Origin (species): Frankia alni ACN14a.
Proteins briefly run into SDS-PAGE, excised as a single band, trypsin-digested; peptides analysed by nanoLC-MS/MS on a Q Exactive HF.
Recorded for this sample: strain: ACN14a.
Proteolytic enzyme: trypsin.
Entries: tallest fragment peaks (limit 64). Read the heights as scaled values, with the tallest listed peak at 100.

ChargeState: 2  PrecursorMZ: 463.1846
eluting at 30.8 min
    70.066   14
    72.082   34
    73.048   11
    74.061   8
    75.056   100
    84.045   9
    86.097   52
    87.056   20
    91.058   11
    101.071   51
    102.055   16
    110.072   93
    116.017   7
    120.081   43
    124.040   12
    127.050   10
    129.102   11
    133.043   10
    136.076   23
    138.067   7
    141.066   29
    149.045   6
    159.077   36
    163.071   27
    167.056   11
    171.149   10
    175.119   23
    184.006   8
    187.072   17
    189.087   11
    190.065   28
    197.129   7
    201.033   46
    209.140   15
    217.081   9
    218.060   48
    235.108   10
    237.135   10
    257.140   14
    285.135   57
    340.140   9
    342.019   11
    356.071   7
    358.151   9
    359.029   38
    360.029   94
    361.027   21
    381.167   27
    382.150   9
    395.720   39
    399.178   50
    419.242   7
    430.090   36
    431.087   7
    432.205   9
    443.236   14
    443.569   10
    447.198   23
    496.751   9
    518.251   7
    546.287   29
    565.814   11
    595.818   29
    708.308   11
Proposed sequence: GC[Carbamidomethyl]NFHFSG
Reliability: highly likely, 90%
Molecular formula: C40H52N12O12S | Calculated mass: 924.3548 Da | Error: -0.2 ppm | Share of listed intensity explained: 21% | Precursor neutral mass: 924.355 Da
Assignments: 87.056 (imm(N)) | 110.072 (imm(H)) | 120.081 (imm(F)) | 133.043 (imm(C(cam))) | 163.071 (y2) | 190.065 (a2) | 218.060 (b2) | 382.150 (b6^2+) | 447.198 (y4) | 708.308 (y6)